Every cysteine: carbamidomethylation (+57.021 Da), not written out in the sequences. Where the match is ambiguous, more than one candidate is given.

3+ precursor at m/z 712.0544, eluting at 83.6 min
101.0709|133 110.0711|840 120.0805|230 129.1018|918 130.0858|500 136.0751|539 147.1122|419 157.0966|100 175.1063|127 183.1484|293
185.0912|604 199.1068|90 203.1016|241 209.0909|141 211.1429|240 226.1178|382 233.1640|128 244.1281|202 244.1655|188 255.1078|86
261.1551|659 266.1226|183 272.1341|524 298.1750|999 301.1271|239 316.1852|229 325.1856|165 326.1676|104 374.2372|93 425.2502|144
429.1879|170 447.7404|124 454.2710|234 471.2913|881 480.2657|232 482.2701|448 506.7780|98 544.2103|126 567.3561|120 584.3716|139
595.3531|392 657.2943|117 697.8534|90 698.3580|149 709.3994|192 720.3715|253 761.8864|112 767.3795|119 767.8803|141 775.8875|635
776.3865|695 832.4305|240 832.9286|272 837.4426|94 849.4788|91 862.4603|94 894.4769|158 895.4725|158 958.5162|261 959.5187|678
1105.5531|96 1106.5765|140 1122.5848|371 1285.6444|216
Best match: RDPILNQGIDYHQIPLNK (secure)
Modified residues: none; Chemical formula: C95H152N28O28; Monoisotopic mass: 2133.1331 Da; Explained intensity: 70%; Neutral mass: 2133.141 Da
Assignments:
- 147.1122: y1
- 261.1551: y2
- 374.2372: y3
- 471.2913: y4
- 584.3716: y5
- 849.4788: y7
- 425.2502: y7(2+)
- 506.7780: y8(2+)
- 272.1341: b2
- 482.2701: b4
- 595.3531: b5
- 709.3994: b6
- 837.4426: b7
- 894.4769: b8
- 447.7404: b8(2+)
- 1122.5848: b10
- 1285.6444: b11
- 775.8875: b13(2+)
- 832.4305: b14(2+)
- 129.1018: y1-H2O
- 130.0858: y1-NH3
- 244.1281: y2-NH3
- 454.2710: y4-NH3
- 567.3561: y5-NH3
- 761.8864: y13-NH3(2+)
- 255.1078: b2-NH3
- 1105.5531: b10-NH3
- 767.3795: b13-NH3(2+)
- 183.1484: int(PI-CO)
- 211.1429: int(PI)
- 266.1226: int(HQ)
- 301.1271: int(YH)
- 325.1856: int(PLN)
- 326.1676: int(DPI)
- 429.1879: int(YHQ)
- 544.2103: int(DYHQ)
- 101.0709: immonium Q
- 110.0711: immonium H
- 136.0751: immonium Y
- 767.8803: b13-NH3(2+) isotope
- 776.3865: b13(2+) isotope
- 832.9286: b14(2+) isotope
- 895.4725: b8 isotope

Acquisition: Digestion: trypsin. Instrument = Q Exactive; fragmentation = HCD.